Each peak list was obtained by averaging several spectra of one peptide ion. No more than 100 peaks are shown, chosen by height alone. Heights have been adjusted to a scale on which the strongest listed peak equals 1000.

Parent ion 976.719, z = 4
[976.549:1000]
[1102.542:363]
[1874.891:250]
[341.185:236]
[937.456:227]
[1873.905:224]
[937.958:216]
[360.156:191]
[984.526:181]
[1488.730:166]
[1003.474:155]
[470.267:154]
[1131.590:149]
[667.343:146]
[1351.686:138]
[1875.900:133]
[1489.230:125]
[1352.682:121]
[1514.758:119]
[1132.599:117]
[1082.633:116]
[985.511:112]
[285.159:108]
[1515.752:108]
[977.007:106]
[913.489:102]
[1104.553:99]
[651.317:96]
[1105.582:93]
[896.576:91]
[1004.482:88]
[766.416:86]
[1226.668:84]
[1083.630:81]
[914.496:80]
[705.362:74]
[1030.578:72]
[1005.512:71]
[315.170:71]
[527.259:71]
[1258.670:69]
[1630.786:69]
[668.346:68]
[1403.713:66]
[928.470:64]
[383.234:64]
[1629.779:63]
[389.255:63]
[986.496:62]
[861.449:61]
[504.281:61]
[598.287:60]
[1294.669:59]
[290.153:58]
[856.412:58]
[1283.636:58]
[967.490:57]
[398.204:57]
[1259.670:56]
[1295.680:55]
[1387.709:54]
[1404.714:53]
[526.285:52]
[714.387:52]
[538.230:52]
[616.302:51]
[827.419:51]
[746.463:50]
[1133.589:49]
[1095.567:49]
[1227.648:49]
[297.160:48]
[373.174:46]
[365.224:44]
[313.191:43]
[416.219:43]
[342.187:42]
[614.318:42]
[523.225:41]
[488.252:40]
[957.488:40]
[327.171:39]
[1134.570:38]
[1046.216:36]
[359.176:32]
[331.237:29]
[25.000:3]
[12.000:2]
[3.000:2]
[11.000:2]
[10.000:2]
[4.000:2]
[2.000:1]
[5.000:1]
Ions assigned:
* 389.26 = y3
* 504.28 = y4
* 667.34 = y5
* 766.42 = y6
* 913.49 = y7
* 984.53 = y8
* 1131.59 = y9
* 1294.67 = y10
* 1351.69 = y11
* 1514.76 = y12
* 1629.78 = y13
* 1873.91 = y15
* 937.46 = y15^2+
* 1488.73 = y25^2+
* 315.17 = b4
* 416.22 = b5
* 616.30 = b7
* 967.49 = y8-17
* 1102.54 = y18-17^2+
* 297.16 = b4-18
* 398.20 = b5-18
* 598.29 = b7-18
* 285.16 = int AVN
* 313.19 = int VNV
* 360.16 = int PFD
* 373.17 = int ATEA
* 523.23 = int PFDY
* 526.29 = int PGGWK
* 668.35 = y5 13C
* 914.50 = y7 13C
* 937.96 = y15^2+ 13C
* 1132.60 = y9 13C
* 1133.59 = y9 13C2
* 1295.68 = y10 13C
* 1352.68 = y11 13C
* 1489.23 = y25^2+ 13C
* 1515.75 = y12 13C
* 1630.79 = y13 13C
* 1874.89 = y15 13C
* 1875.90 = y15 13C2
Ranking: {"SGVATEAVNVPGGWKN[+0.9840]DTFVPFDYGYFAFVYDKNK": "probable, 90%"}
Mods: deamidation on N16
Formula: C184H255N41O54
Monoisotopic mass: 3902.8468 Da
Matched intensity: 51%
Stretches of unproven order: S1-A4, E6-A7, V8-V10, P11-V20, P21-F22, K33-K35

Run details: The sample is from Escherichia coli. Fragmentation used: HCD.